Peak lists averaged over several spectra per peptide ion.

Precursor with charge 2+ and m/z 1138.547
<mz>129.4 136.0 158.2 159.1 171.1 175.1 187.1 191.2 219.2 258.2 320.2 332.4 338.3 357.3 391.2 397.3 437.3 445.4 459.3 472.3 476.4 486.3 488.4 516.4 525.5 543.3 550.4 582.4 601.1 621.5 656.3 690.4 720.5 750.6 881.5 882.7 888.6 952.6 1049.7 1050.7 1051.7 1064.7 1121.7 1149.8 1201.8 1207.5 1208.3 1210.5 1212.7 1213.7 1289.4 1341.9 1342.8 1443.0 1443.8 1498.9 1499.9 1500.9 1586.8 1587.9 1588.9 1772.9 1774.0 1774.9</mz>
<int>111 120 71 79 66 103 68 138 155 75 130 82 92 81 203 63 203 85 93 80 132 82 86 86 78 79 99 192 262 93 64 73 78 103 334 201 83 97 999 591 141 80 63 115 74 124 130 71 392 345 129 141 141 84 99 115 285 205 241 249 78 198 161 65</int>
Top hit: AFGDIGESGTEYPAPYAIVYR [99%]
Cleavages seen: 16 of 20
Order not shown by the fragments: A1-F2, G3-D4, G6-E7, P15-Y16
Fragment assignments: [(175.1, "y(1)"), (338.3, "y(2)"), (437.3, "y(3)"), (550.4, "y(4)"), (621.5, "y(5)"), (881.5, "y(7)"), (952.6, "y(8)"), (1049.7, "y(9)"), (1212.7, "y(10)"), (1341.9, "y(11)"), (1443.0, "y(12)"), (1499.9, "y(13)"), (750.6, "y(13)(2+)"), (1586.8, "y(14)"), (1772.9, "y(16)"), (219.2, "b(2)"), (391.2, "b(4)"), (690.4, "b(7)"), (1064.7, "b(11)"), (158.2, "y(1)-NH3"), (320.2, "y(2)-H2O"), (258.2, "b(3)-H2O"), (486.3, "b(5)-H2O"), (543.3, "b(6)-H2O"), (1210.5, "b(12)-NH3"), (191.2, "a(2)"), (476.4, "a(5)"), (136.0, "imm(Y)"), (882.7, "y(7) isotope"), (1050.7, "y(9) isotope"), (1213.7, "y(10) isotope"), (1342.8, "y(11) isotope"), (1500.9, "y(13) isotope"), (1587.9, "y(14) isotope"), (1774.0, "y(16) isotope")]

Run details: Species: Zea mays. The data were collected using HCD fragmentation. Fragments were measured at unit resolution, so match them within 0.5 m/z.